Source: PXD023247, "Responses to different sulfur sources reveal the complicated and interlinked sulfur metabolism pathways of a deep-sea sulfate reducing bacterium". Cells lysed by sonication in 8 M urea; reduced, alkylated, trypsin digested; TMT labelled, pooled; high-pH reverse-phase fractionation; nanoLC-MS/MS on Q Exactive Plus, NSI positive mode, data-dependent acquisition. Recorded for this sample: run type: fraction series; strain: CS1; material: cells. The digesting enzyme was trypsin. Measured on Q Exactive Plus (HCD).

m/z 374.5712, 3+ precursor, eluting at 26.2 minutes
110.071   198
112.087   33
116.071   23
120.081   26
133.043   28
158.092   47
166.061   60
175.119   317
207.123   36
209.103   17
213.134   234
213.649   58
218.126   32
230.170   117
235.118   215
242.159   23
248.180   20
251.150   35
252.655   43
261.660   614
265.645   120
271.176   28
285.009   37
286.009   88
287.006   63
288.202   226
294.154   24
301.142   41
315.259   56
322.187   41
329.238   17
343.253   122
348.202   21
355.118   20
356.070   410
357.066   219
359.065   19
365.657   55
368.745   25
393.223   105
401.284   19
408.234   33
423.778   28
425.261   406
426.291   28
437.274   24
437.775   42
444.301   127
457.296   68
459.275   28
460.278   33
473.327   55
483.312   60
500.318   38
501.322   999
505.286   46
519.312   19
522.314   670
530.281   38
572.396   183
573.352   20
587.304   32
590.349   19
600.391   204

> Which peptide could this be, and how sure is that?
(tmt)-ITGVPHLR (99%)

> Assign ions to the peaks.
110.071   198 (imm(H))
112.087   33 (imm(R-NH3))
116.071   23 (none)
120.081   26 (none)
133.043   28 (none)
158.092   47 (y1-NH3)
166.061   60 (none)
175.119   317 (y1)
207.123   36 (PH-CO internal)
209.103   17 (none)
213.134   234 (y3²⁺)
213.649   58 (none)
218.126   32 (none)
230.170   117 (intact tag)
235.118   215 (PH internal)
242.159   23 (none)
248.180   20 (none)
251.150   35 (HL internal)
252.655   43 (none)
261.660   614 (y4²⁺)
265.645   120 (none)
271.176   28 (y2-NH3)
285.009   37 (none)
286.009   88 (none)
287.006   63 (none)
288.202   226 (y2)
294.154   24 (none)
301.142   41 (none)
315.259   56 (a1)
322.187   41 (none)
329.238   17 (none)
343.253   122 (b1)
348.202   21 (PHL internal)
355.118   20 (none)
356.070   410 (none)
357.066   219 (none)
359.065   19 (none)
365.657   55 (none)
368.745   25 (none)
393.223   105 (none)
401.284   19 (none)
408.234   33 (y3-NH3)
423.778   28 (none)
425.261   406 (y3)
426.291   28 (b2-H2O)
437.274   24 (none)
437.775   42 (none)
444.301   127 (b2)
457.296   68 (none)
459.275   28 (none)
460.278   33 (none)
473.327   55 (a3)
483.312   60 (b3-H2O)
500.318   38 (none)
501.322   999 (b3)
505.286   46 (y4-NH3)
519.312   19 (none)
522.314   670 (y4)
530.281   38 (none)
572.396   183 (a4)
573.352   20 (none)
587.304   32 (none)
590.349   19 (none)
600.391   204 (b4)

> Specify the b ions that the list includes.
b1, b2, b3 and b4.

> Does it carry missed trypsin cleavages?
Count: 0.